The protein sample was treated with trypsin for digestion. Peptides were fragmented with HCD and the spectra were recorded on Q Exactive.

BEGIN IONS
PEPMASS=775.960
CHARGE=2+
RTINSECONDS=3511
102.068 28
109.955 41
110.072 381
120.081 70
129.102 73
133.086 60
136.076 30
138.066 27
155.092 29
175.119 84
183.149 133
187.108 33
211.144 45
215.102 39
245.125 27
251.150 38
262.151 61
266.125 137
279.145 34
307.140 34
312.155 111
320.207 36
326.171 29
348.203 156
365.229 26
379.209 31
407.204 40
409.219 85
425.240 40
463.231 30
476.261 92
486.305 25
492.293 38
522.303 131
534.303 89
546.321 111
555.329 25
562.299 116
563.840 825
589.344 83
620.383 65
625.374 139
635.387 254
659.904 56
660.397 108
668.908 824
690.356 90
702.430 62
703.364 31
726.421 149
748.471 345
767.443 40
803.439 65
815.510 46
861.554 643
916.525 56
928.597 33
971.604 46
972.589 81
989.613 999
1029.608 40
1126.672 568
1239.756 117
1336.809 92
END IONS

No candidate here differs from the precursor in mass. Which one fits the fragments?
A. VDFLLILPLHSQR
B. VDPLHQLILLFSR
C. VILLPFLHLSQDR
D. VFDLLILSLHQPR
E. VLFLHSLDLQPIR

VDPLHQLILLFSR, choice B.

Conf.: 99%
Peaks accounted for: imm H 110.072 | imm F 120.081 | y1 175.119 | PL-CO internal 183.149 | a2 187.108 | PL internal 211.144 | b2 215.102 | y2-NH3 245.125 | LH internal 251.150 | y2 262.151 | HQ internal 266.125 | b3 312.155 | DPL internal 326.171 | PLH internal 348.203 | LHQ internal 379.209 | y3 409.219 | b4 425.240 | DPLH internal 463.231 | PLHQ internal 476.261 | y8-H2O(2+) 486.305 | LHQL internal 492.293 | y4 522.303 | a5 534.303 | y9-NH3(2+) 555.329 | b5 562.299 | y9(2+) 563.840 | PLHQL internal 589.344 | y10(2+) 620.383 | y5 635.387 | y11-H2O(2+) 659.904 | y11-NH3(2+) 660.397 | y11(2+) 668.908 | b6 690.356 | PLHQLI internal 702.430 | y12(2+) 726.421 | y6 748.471 | precursor-NH3(2+) 767.443 | b7 803.439 | y7 861.554 | b8 916.525 | y8-H2O 971.604 | y8-NH3 972.589 | y8 989.613 | b9 1029.608 | y9 1126.672 | y10 1239.756 | y11 1336.809